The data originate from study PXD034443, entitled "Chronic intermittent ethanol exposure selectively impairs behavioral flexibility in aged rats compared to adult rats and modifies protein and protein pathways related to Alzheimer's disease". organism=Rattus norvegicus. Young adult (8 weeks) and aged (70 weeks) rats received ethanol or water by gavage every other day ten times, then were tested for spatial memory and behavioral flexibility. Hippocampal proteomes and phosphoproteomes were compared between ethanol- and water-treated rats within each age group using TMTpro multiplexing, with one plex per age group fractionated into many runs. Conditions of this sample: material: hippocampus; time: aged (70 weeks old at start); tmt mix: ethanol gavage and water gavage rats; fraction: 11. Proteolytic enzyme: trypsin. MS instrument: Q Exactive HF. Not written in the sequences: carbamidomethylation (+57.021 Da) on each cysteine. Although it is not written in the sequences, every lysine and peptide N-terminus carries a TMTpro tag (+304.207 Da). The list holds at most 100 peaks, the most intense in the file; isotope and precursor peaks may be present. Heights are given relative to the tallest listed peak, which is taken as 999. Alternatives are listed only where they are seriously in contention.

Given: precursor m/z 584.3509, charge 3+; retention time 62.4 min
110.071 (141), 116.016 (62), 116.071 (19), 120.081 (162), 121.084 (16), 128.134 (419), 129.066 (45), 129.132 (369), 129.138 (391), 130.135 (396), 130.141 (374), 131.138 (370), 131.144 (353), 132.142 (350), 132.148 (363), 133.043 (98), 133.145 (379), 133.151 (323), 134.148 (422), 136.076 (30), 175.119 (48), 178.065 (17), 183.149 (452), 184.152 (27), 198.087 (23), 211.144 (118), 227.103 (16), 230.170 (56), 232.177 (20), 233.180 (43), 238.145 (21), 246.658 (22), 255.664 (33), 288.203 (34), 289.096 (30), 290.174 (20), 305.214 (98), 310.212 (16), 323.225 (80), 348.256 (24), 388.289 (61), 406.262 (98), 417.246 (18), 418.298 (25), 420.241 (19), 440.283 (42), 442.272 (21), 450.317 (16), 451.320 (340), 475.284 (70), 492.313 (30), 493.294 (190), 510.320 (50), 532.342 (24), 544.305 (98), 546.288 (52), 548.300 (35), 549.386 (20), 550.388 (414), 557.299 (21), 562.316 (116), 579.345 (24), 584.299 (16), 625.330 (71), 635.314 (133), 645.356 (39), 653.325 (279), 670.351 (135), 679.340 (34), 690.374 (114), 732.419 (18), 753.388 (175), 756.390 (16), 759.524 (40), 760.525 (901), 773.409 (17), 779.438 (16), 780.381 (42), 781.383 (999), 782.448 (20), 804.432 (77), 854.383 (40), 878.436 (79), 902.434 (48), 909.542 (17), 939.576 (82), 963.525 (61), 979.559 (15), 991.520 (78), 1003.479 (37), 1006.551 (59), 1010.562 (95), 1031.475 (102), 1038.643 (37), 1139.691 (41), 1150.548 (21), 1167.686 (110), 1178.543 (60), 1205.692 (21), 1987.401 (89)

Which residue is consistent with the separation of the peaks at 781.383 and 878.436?
Observed 97.053, residue mass 97.053, matched to proline (P).

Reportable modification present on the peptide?
Modifications to report: none.

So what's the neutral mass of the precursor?
1750.031 Da, found by subtracting 1.00728 from the m/z and multiplying the difference by 3.

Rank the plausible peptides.
TSCQPIPIVK
Confidence: very strong, 99%
Close rivals: n/a

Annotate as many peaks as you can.
- 128.134: tag reporter
- 129.132: tag reporter
- 129.138: tag reporter
- 130.135: tag reporter
- 130.141: tag reporter
- 131.138: tag reporter
- 131.144: tag reporter
- 132.142: tag reporter
- 132.148: tag reporter
- 133.043: C(cam) immonium
- 133.145: tag reporter
- 133.151: tag reporter
- 134.148: tag reporter
- 183.149: int PI-CO
- 184.152: int PI-CO M+1
- 211.144: int PI
- 289.096: int CQ
- 305.214: cleaved tag
- 310.212: int PIV
- 406.262: b1
- 451.320: y1
- 475.284: b2-H2O
- 493.294: b2
- 550.388: y2
- 625.330: a3
- 635.314: b3-H2O
- 653.325: b3
- 753.388: a4
- 760.525: y4
- 781.383: b4
- 878.436: b5
- 963.525: a6
- 991.520: b6

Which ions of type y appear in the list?
y1, y2 and y4.

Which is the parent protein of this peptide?
Metabotropic glutamate receptor 4 (Grm4, P31423), residues 571 to 580.

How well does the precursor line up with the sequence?
Using the theoretical m/z of 584.3509, one obtains an error of 0.0 ppm.